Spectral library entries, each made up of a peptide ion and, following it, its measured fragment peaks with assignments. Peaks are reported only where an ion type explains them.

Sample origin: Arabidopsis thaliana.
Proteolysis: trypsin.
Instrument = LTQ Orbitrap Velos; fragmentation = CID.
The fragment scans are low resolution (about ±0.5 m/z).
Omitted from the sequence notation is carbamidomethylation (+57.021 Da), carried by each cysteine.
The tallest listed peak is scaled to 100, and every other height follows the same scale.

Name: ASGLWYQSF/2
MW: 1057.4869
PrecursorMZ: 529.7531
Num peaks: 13
166.13 14 y1
253.15 32 y2
301.32 22 a4
329.25 32 b4
363.25 74 y3-H2O
381.31 59 y3
382.46 15 y3 iso1
497.24 100 b5-H2O
544.16 65 y4
712.42 15 y5-H2O
730.38 31 y5
806.46 40 b7
893.48 26 b8
Est. probability: 99%

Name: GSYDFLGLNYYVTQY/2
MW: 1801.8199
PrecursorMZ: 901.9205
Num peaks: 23
411.29 15 y3
570.24 9 b5
655.32 16 a6 or y5-H2O
665.25 26 b6-H2O
673.30 18 y5
683.36 39 b6
825.44 16 a8
835.37 42 b8-H2O
853.49 56 b8
932.39 9 y7-H2O
939.47 9 a9
950.27 100 y7
967.64 13 b9
1063.49 13 y8
1120.47 82 y9
1130.58 15 b10
1233.57 34 y10
1293.59 31 b11
1375.74 13 b12-NH3
1392.70 78 b12
1393.71 10 b12 iso1
1493.63 19 b13
1621.87 9 b14
Est. probability: 99%